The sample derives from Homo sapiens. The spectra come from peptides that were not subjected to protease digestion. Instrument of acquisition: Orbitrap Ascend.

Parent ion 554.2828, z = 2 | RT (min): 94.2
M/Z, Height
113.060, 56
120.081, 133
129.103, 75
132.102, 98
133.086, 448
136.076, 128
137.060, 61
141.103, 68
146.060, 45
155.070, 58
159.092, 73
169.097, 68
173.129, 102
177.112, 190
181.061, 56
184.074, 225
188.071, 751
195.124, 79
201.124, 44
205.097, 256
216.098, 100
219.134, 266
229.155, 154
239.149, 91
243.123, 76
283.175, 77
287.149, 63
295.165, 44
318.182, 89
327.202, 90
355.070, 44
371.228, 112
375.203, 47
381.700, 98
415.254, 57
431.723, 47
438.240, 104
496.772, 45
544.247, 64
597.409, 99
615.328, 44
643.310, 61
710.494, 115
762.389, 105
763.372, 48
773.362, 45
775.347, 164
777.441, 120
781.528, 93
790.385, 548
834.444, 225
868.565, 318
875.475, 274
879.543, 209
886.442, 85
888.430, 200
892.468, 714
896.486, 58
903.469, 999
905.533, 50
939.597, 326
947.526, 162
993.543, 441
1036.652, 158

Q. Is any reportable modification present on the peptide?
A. None to report.

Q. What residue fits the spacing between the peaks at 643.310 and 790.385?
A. Delta = 147.075; match: phenylalanine (F) (residue mass 147.068).

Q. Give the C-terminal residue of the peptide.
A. Residue: tryptophan (W).

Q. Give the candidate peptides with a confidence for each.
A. SQDGRVFIW, firm, 99%

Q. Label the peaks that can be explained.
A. 205.097 is y1 | 318.182 is y2 | 777.441 is y6 | 892.468 is y7 | 216.098 is b2 | 544.247 is b5 | 643.310 is b6 | 790.385 is b7 | 903.469 is b8 | 773.362 is b7-17 | 886.442 is b8-17 | 762.389 is a7 | 875.475 is a8 | 120.081 is imm F | 159.092 is imm W
Looks chimeric with: APASALVRIPL (2+), giving 132.102 is y1 | 169.097 is b2 | 229.155 is y2 | 597.409 is y5 | 710.494 is y6 | 781.528 is y7 | 868.565 is y8 | 879.543 is b9 | 939.597 is y9 | 1036.652 is y10